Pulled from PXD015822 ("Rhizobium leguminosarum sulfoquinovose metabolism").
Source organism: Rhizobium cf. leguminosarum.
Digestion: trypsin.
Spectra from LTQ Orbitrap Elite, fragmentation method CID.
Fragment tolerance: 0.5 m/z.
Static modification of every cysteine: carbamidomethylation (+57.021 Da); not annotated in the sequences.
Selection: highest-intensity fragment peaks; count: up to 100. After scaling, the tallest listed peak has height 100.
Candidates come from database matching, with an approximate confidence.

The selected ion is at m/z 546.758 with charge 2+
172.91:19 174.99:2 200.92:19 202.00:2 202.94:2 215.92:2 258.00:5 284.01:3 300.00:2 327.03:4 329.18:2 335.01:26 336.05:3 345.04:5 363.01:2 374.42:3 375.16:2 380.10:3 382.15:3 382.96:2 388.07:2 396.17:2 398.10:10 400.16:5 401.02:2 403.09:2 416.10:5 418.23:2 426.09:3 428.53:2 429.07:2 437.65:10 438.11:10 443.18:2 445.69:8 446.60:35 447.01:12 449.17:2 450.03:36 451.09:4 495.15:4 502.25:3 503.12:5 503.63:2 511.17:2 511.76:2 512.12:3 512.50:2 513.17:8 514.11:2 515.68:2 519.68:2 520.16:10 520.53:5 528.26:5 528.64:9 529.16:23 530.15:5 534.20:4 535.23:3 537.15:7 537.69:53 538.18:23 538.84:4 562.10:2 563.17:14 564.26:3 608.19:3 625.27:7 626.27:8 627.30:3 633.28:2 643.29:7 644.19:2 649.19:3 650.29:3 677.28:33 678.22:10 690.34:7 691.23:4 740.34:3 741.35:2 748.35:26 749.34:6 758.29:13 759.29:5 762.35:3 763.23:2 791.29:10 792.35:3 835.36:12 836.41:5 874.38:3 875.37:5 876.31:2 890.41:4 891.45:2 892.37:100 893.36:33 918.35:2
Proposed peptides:
- SLGSANLDCR (prob. 99%)
Modifications: only the fixed ones; Monoisotopic mass: 1091.5030 Da; Cleavages seen: 8 of 9; Residues whose order the peaks leave open: S1-L2
Assignments:
a2 172.91
y1 174.99
b2 200.92
b3 258.00
b4-H2O 327.03
y2 335.01
b4 345.04
b5-H2O 398.10
b5 416.10
y8-H2O^2 437.65
y8^2 446.60
y3 450.03
y3 13C 451.09
b6-H2O 512.12
b6-NH3 513.17
b6-NH3 13C 514.11
precursor-H2O^2 537.69
y4 563.17
y4 13C 564.26
b7-H2O 625.27
b7-NH3 626.27
b7-NH3 13C 627.30
b7 643.29
b7 13C 644.19
y5 677.28
y5 13C 678.22
b8-H2O 740.34
y6 748.35
y6 13C 749.34
b8 758.29
b8 13C 759.29
y7 835.36
y7 13C 836.41
y8-H2O 874.38
y8 892.37
y8 13C 893.36
b9 918.35